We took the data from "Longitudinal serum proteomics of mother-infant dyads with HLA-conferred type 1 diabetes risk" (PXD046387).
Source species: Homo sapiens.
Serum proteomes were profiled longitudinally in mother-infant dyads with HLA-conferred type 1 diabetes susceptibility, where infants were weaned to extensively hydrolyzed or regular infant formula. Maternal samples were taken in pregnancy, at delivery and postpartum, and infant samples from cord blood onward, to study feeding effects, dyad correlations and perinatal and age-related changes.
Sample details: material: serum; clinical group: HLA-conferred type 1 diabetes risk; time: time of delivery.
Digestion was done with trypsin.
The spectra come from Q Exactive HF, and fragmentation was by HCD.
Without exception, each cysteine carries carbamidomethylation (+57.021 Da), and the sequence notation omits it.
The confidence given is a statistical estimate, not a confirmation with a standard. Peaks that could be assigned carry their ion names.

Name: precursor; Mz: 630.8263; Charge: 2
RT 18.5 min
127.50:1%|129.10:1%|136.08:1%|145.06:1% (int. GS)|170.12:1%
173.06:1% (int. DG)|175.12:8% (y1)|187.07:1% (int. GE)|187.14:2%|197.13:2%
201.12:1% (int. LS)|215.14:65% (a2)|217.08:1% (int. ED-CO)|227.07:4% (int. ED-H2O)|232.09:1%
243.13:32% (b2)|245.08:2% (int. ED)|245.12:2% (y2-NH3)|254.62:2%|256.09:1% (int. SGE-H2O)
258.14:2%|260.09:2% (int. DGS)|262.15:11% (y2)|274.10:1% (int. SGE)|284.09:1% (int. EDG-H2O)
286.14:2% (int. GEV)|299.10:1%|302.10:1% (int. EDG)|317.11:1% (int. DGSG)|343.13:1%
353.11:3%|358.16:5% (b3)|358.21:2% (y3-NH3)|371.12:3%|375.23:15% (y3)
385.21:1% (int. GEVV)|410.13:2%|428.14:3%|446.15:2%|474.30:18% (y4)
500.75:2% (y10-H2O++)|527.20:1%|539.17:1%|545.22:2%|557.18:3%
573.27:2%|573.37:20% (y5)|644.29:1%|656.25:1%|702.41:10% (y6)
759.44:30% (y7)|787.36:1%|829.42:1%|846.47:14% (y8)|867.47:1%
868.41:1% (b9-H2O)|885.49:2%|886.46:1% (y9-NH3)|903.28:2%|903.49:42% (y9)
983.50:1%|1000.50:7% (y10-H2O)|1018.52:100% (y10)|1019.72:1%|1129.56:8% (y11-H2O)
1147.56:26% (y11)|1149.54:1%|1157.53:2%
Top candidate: IEDGSGEVVLSR
Probability: 0.99
Modifications: none | Calculated mass: 1259.6357 Da | Error: +1.8 ppm | Intensity explained: 89% | Cleavages seen: 11 of 11 | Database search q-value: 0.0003 | Source protein: Complement C3 (C3, P01024) | Precursor neutral mass: 1259.638 Da | Stretches of unproven order: none